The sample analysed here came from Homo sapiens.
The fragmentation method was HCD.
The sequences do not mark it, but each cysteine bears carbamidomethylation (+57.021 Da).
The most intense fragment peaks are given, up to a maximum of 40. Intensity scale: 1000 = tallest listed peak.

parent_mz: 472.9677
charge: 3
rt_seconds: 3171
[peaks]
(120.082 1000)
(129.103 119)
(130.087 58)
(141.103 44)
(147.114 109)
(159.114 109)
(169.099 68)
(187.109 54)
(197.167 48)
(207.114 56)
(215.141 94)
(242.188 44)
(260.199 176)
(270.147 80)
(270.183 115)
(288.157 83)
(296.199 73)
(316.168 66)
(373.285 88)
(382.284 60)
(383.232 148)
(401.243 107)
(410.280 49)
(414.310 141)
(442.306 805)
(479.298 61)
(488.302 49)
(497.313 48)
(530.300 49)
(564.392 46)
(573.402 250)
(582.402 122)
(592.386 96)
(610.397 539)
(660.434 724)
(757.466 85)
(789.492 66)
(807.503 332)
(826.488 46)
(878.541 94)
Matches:
1. KISIPAFSVTLIK | very high
Modified residues: none
Chemical formula: C68H117N15O17
Theoretical neutral mass: 1415.8752 Da
Share of listed intensity explained: 91%
Protein: GRAM domain-containing protein 2B (GRAMD2B, Q96HH9)
Residues: 162-174
Species: Homo sapiens
Measured neutral mass: 1415.881 Da
Order taken from the database: K1-I2, S3-I4, V9-T10
Fragment assignments: {"120.08": "immonium F", "442.31": "b4", "660.43": "y6", "610.40": "b6", "807.50": "y7", "573.40": "y5", "260.20": "y2", "414.31": "a4", "582.40": "a6", "129.10": "y1-18", "270.18": "b5^2", "147.11": "y1", "159.11": "internal-SV-28", "401.24": "internal-SVTL", "592.39": "b6-18", "215.14": "internal-TL", "878.54": "y8", "373.29": "y3", "757.47": "b7", "288.16": "internal-SVT", "270.15": "internal-SVT-18", "169.10": "internal-PA", "316.17": "internal-PAF", "789.49": "y7-18", "479.30": "y9-18^2", "130.09": "y1-17", "187.11": "internal-SV", "488.30": "y9^2", "826.49": "b8-18", "141.10": "internal-PA-28", "242.19": "b2"}